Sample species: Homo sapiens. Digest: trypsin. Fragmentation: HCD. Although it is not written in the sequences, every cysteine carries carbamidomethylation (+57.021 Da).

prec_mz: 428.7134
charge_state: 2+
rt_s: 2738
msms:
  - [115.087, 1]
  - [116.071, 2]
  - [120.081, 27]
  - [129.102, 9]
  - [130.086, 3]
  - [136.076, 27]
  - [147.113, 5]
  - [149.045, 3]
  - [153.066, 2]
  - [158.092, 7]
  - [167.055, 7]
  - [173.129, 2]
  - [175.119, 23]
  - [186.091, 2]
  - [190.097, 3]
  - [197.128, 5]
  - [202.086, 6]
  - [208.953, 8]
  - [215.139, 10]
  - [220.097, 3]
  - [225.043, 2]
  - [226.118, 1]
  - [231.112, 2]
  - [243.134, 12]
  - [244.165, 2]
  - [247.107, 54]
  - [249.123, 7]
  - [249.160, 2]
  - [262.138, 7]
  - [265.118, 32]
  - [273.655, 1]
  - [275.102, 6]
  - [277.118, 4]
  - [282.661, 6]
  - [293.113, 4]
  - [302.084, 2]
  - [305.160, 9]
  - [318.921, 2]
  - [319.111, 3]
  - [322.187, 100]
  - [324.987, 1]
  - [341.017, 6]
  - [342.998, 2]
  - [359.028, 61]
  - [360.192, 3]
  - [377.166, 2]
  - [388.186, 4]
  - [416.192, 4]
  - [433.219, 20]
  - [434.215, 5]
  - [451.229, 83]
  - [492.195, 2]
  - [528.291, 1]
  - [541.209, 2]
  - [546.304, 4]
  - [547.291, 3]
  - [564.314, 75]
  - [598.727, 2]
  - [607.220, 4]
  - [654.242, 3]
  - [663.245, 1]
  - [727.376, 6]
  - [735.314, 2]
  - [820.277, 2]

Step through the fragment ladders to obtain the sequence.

In neutral form, the 2+ precursor at m/z 428.7134 has a mass of 855.412 Da.

The y series goes from the C-terminus, and its starting value is water plus a proton (19.018):
y1 175.119: +156.101 = R
y2 322.187: +147.068 = F
y3 451.229: +129.042 = E
y4 564.314: +113.085 = L/I
y5 727.376: +163.062 = Y
Delta mass, final y ion to intact peptide (MH+): 129.04 = E

The spectrum is assigned to EYLEFR, calculated mass 855.413 Da. The steps do not tell L from I, so the letters chosen there are not shown by the ladders.

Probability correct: 0.99
Identified fragments:
  120.081 imm F
  136.076 imm Y
  158.092 y1-NH3
  175.119 y1
  215.139 int(LE-CO)
  243.134 int(LE)
  249.123 int(EF-CO)
  265.118 a2
  273.655 y4-H2O^2
  275.102 b2-H2O
  277.118 int(EF)
  282.661 y4^2
  293.113 b2
  305.160 y2-NH3
  322.187 y2
  388.186 b3-H2O
  433.219 y3-H2O
  451.229 y3
  546.304 y4-H2O
  547.291 y4-NH3
  564.314 y4
  727.376 y5